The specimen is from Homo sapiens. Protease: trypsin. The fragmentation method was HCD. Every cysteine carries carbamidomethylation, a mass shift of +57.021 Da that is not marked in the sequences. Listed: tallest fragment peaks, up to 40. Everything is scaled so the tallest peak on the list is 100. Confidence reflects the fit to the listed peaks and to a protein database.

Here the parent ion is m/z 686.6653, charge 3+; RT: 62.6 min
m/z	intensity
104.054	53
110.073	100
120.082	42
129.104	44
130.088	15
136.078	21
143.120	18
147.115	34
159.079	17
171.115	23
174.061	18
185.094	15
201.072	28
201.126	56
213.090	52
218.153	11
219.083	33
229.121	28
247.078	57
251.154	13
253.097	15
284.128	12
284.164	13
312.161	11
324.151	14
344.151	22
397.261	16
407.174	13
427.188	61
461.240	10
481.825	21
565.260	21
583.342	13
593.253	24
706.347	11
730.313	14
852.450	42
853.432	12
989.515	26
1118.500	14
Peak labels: 147.115 (y1); 397.261 (y3); 583.342 (y4); 852.450 (y7); 129.104 (y1-H2O); 130.088 (y1-NH3); 110.073 (imm. H)
Likeliest peptide: VDIN[Deamidated]TPDVDVHGPDWHLK, 0.50; else VDINTPDVDVHGPDWHLK isolated at M+1, 0.10
The extra dalton could be deamidation or an isotope peak.
Observed mass: 2056.974 Da